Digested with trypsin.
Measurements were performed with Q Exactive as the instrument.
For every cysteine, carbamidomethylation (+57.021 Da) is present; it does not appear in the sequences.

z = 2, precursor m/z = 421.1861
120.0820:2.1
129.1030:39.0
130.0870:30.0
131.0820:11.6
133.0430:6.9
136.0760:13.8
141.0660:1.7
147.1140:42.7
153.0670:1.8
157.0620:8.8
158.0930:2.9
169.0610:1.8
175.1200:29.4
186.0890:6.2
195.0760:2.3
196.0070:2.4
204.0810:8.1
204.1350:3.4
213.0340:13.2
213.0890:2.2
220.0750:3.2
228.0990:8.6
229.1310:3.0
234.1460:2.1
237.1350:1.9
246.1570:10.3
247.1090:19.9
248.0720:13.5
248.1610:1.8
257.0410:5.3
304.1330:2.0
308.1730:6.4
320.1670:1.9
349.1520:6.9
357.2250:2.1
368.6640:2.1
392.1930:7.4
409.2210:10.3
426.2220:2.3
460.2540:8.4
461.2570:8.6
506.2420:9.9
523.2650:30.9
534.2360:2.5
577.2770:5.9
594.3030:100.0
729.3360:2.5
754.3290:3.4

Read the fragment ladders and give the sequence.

The neutral mass is 840.358 Da for the 2+ precursor at m/z 421.1861.

Reading the y ions from the C-terminus, with water plus a proton (19.018) as the start:
y1 175.1200: +156.1022 = R
y2 246.1570: +71.0370 = A
y3 409.2210: +163.0640 = Y
y4 523.2650: +114.0440 = N
y5 594.3030: +71.0380 = A
y6 754.3290: +160.0260 = C(+57.02)
From the last y ion up to MH+: 87.04 = S

The peptide SCANYAR is the match, with a theoretical mass of 840.355 Da.

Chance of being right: 0.99
Assigned peaks: 133.0430: imm C(cam) | 136.0760: imm Y | 158.0930: y1-NH3 | 175.1200: y1 | 186.0890: internal AN | 220.0750: a2 | 229.1310: y2-NH3 | 246.1570: y2 | 248.0720: b2 | 349.1520: internal ANY | 392.1930: y3-NH3 | 409.2210: y3 | 506.2420: y4-NH3 | 523.2650: y4 | 577.2770: y5-NH3 | 594.3030: y5 | 754.3290: y6